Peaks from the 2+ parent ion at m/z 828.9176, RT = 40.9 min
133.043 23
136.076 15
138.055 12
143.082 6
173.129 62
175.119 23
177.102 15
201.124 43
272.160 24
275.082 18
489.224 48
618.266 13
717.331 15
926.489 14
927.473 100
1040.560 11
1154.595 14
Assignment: TVAAC[+57.0215]NLPIVQ[+0.9840]GPC[+57.0215]R
Confidence: very high
Mods: carbamidomethylation on C5, deamidation on Q11 and carbamidomethylation on C14
Formula: C69H117N21O22S2
Error: +5.0 ppm
Matched intensity: 88%
Backbone bonds with an ion: 9 of 14
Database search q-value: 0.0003
Measured neutral mass: 1655.821 Da
Order taken from the database: T1-V2, A4-C5, P8-I9, G12-C14
Interpreted peaks:
ion	m/z
y1	175.119
y4	489.224
y5	618.266
y6	717.331
y8	927.473
y9	1040.560
y10	1154.595
b2	201.124
b3	272.160
a2	173.129
internal AA	143.082
internal C[+57.0215]N	275.082
imm. C(cam)	133.043

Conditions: Sample from Equus caballus. The sample: material: synovial fluid; health: osteochondrosis; extract: ProteoMiner low-abundance protein enrichment, on-bead tryptic digest. Digestion of the proteins employed trypsin. Tandem mass spectra were obtained on Q Exactive.